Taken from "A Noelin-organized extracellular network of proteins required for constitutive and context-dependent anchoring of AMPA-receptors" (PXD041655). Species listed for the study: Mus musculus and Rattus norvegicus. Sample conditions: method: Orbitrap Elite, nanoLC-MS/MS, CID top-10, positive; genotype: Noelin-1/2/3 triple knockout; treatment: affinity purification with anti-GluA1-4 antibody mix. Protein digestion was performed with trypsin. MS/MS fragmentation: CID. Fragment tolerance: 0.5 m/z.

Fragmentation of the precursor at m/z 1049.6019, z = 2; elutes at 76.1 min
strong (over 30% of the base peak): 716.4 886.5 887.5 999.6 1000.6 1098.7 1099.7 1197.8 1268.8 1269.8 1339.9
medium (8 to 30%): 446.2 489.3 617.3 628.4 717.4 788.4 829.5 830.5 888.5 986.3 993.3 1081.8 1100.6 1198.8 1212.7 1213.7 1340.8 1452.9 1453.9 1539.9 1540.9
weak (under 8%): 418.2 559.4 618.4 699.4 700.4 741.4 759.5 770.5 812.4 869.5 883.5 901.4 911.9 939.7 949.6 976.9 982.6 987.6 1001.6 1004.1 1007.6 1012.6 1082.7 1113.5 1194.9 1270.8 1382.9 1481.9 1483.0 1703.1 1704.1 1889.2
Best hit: LPGQYSLAAVVLGLVQSLNR
ID confidence: 0.99
Competing matches: -
Mods: none
Elemental formula: C95H160N26O27
Calculated monoisotopic mass: 2097.1946 Da
Precursor error: -2.6 ppm
Explained intensity: 74%
Backbone bonds with an ion: 14 of 19
Neutral mass: 2097.189 Da
Stretches of unproven order: P2-Q4, S17-R20
Identified fragments: 489.3 = y4, 559.4 = b5, 617.3 = y5, 628.4 = b6-H2O, 699.4 = y6-NH3, 716.4 = y6, 717.4 = y6 isotope, 741.4 = b7-H2O, 759.5 = b7, 770.5 = y15(2+), 812.4 = b8-H2O, 829.5 = y7, 830.5 = b8, 869.5 = y8-NH3, 883.5 = b9-H2O, 886.5 = y8, 887.5 = y8 isotope, 901.4 = b9, 993.3 = y19(2+), 999.6 = y9, 1081.8 = b11-H2O or y10-NH3, 1098.7 = y10, 1197.8 = y11, 1198.8 = y11 isotope, 1212.7 = b12, 1213.7 = b12 isotope, 1268.8 = y12, 1339.9 = y13, 1340.8 = y13 isotope, 1382.9 = b14, 1452.9 = y14, 1453.9 = y14 isotope, 1481.9 = b15, 1483.0 = b15 isotope, 1539.9 = y15, 1540.9 = y15 isotope, 1703.1 = y16, 1704.1 = y16 isotope